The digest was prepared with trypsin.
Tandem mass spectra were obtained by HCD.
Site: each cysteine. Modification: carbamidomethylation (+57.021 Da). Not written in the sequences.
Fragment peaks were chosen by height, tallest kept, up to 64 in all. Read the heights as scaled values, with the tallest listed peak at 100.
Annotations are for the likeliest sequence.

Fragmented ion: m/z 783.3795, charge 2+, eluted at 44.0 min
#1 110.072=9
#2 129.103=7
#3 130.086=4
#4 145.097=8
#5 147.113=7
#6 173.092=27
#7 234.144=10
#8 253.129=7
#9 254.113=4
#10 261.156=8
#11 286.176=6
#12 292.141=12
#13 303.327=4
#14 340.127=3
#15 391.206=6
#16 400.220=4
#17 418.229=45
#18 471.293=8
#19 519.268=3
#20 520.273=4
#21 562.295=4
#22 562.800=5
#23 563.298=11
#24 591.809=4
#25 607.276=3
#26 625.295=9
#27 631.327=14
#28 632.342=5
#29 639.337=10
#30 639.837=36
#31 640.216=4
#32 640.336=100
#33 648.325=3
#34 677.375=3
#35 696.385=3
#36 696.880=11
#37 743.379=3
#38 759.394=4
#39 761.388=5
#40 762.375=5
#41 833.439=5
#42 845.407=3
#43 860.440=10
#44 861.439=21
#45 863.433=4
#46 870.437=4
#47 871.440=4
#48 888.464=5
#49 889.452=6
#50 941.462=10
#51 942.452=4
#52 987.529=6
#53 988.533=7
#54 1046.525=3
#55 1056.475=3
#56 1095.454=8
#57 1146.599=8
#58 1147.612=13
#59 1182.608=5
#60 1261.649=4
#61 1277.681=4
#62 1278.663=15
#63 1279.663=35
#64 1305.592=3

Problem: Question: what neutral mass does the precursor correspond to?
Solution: The m/z less the proton mass (1.00728), all multiplied by 2, is 1564.744 Da.

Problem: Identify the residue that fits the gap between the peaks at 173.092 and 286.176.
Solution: That is a gap of 113.084, so it matches leucine or isoleucine (L/I) (residue mass 113.084).

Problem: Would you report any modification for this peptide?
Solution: Modifications to report: none.

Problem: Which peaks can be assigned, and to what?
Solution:
y1+ 147.11
y2+ 261.16
y4+ 471.29
y8+ 941.46
y9+ 1056.48
b2+ 173.09
b3+ 286.18
b6+ 625.30
b10+ 1095.45
b12+ 1305.59
y1-H2O+ 129.10
y1-NH3+ 130.09
b6-H2O+ 607.28
a2+ 145.10
immonium H 110.07

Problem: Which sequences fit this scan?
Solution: TALSHDPDEEPINK (99%)

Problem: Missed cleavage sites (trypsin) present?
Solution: There are none.

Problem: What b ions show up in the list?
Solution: b2, b3, b6, b10 and b12.